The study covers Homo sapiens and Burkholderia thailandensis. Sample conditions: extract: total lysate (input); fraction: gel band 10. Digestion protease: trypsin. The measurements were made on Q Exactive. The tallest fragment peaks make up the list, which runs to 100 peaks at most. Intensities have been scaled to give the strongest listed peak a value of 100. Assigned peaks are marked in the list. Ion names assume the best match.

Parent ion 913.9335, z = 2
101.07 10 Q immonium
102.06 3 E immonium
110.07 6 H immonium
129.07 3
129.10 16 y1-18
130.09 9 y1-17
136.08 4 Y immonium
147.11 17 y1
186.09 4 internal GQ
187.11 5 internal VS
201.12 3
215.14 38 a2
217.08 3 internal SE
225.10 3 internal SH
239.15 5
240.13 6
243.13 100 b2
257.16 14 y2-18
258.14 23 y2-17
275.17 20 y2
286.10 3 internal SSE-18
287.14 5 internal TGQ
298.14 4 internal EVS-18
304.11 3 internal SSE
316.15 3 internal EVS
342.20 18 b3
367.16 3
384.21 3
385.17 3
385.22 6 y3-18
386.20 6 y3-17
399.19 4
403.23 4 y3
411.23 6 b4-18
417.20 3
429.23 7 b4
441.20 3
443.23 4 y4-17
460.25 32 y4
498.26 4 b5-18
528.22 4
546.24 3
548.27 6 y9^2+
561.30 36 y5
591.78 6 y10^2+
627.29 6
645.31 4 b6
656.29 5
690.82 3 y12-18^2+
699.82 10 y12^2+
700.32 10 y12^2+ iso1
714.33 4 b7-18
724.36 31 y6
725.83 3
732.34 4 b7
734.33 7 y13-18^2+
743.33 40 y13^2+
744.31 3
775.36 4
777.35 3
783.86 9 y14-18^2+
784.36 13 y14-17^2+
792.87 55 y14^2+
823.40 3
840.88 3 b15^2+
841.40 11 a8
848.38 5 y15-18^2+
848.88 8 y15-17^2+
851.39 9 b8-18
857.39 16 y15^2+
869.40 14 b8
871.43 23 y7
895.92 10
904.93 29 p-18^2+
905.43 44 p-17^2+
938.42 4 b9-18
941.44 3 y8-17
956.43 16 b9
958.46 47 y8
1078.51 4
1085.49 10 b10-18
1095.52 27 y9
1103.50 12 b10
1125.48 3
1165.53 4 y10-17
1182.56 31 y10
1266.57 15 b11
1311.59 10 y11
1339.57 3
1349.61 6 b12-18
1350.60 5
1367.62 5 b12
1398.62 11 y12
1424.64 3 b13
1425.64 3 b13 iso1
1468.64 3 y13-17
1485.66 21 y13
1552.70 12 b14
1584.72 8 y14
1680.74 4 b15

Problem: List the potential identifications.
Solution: IEVSSESHSFYTGQQK
Assignment confidence: 99%